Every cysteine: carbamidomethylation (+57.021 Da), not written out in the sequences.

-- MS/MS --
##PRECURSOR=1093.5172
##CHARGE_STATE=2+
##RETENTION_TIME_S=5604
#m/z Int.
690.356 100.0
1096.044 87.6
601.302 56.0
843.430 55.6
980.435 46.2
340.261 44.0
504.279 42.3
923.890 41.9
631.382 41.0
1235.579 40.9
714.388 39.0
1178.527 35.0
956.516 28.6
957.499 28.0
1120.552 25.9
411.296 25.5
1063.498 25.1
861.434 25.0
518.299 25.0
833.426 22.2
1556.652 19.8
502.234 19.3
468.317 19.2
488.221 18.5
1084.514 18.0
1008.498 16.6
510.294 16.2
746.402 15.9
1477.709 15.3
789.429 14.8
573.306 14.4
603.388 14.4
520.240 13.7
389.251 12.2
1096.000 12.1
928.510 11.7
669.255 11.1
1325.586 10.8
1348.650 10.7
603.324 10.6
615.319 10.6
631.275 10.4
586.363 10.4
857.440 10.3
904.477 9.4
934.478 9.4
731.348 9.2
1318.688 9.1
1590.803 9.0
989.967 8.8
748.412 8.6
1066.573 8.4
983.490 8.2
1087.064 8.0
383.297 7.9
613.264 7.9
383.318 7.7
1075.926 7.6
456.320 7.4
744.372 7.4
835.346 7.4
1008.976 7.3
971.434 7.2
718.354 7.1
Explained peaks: 340.26 b3, 389.25 y3, 411.30 b4, 468.32 b5, 504.28 y4, 603.39 a6, 631.38 b6, 690.36 y5, 746.40 b7, 789.43 y6, 843.43 b8-H2O, 861.43 b8, 923.89 y15^2, 971.43 y16-H2O^2, 980.44 y16^2, 1008.50 b9, 1063.50 y8, 1084.51 precursor-H2O^2, 1178.53 y9, 1325.59 y10
Candidate: LLLAGYDDFN[Deamidated]CNVWDTLR 0.95
Elemental formula: C98H144N24O31S
Monoisotopic mass: 2185.0150 Da
Error: +2.2 ppm
Bond coverage: 13 of 17
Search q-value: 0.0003
Neutral mass: 2185.020 Da

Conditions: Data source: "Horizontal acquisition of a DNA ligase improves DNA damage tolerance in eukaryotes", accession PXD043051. The sample was sourced from Adineta vaga. Sample conditions: material: whole animal soluble protein extract. The enzyme used for digestion was trypsin. Instrument of acquisition: timsTOF Pro.